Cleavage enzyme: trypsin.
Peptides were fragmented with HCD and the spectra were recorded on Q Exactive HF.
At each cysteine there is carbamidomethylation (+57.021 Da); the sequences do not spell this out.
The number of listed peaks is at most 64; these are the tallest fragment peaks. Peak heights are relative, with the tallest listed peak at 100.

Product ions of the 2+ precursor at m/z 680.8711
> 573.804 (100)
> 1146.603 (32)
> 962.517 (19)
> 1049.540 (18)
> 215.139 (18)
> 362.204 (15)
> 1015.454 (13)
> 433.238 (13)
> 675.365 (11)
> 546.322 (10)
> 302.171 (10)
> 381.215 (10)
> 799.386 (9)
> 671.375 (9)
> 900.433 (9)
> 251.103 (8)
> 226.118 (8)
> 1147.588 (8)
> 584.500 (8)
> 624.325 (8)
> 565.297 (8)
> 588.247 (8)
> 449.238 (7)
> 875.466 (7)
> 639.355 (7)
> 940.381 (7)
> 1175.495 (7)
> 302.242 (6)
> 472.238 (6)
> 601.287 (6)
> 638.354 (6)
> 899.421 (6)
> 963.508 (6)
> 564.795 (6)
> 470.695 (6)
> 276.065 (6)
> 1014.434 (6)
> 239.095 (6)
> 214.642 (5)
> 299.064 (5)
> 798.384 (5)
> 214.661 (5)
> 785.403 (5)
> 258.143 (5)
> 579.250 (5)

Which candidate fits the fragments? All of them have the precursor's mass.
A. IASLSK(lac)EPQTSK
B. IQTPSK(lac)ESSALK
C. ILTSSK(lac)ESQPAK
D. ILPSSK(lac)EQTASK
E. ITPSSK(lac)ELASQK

Option: E; peptide: ITPSSK(lac)ELASQK.

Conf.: very likely
Marked peaks: 573.804 -> y10++, 1146.603 -> y10, 962.517 -> y8, 1049.540 -> y9, 215.139 -> b2, 362.204 -> y3, 433.238 -> y4, 675.365 -> y6, 546.322 -> y5, 381.215 -> b4-H2O, 624.325 -> y11++, 565.297 -> y10-NH3++, 875.466 -> y7, 472.238 -> int PSSK(lac), 564.795 -> y10-H2O++, 798.384 -> b7-NH3, 258.143 -> y2-NH3